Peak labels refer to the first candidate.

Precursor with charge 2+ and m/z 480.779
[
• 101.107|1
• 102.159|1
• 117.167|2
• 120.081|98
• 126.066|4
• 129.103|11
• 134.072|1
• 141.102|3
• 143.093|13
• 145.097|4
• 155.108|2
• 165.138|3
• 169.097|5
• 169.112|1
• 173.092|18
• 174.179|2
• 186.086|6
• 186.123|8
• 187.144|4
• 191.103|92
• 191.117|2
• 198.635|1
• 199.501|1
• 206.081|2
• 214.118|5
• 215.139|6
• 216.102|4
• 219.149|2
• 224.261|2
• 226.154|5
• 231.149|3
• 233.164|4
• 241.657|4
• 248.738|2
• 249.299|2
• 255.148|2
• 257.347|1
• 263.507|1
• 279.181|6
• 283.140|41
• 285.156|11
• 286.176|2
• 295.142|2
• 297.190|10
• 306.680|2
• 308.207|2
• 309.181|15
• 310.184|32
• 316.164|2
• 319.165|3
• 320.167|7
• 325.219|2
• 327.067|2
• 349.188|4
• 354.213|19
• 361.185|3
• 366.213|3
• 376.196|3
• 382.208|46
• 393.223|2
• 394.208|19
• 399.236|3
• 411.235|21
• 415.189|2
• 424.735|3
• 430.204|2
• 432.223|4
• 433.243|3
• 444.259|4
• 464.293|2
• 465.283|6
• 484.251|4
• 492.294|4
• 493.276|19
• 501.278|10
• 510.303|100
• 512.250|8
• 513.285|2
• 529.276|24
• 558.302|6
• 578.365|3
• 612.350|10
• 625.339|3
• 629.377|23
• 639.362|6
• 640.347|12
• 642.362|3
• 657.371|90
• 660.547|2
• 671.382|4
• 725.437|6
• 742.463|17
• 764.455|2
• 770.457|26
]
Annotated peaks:
y2 +TA	191.10
b2 +KP	226.15
b3 +A	297.19
b4 +N	411.24
b5 +V	510.30
b6 +F	657.37
b7 +I	770.46
y2-H2O	173.09
y3-H2O	286.18
y4-H2O	433.24
b3-H2O	279.18
b4-H2O	393.22
b4-NH3	394.21
b5-H2O	492.29
b5-NH3	493.28
b6-H2O	639.36
b6-NH3	640.35
a1	101.11
a6	629.38
a7	742.46
internal-PA-CO	141.10
internal-PA	169.10
internal-AN	186.09
internal-NV-CO	186.12
internal-IT-CO	187.14
internal-NV	214.12
internal-IT	215.14
internal-PAN	283.14
internal-ANV	285.16
internal-NVF	361.19
internal-PANV	382.21
internal-ANVF	432.22
internal-PANVF	529.28
internal-PANVFI	642.36
Imm-F	120.08
Putative peptide: KPANVFITA (very high)
PTMs: none | Calculated mass: 959.5440 Da | Explained intensity: 75% | Observed mass: 959.543 Da | Order not fixed by the main ion series: K1-P2, T8-A9

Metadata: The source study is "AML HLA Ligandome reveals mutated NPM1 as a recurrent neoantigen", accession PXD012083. The sample originates from Homo sapiens. The study profiles HLA class I and class II (HLA-DR) ligandomes of primary acute myeloid leukemia tumor samples and two AML cell lines to look for endogenous neoantigens from recurrent shared mutations such as NPM1. Thirteen patient PBMC samples were each measured three times with complementary acquisition methods on an Orbitrap Elite, and the cell lines were measured on a Fusion Lumos. Sample conditions: material: peripheral blood mononuclear cells; clinical group: acute myeloid leukemia; extract: HLA-bound peptides (immunoprecipitation). Prep note: protease digestion skipped. Peptides were fragmented with HCD.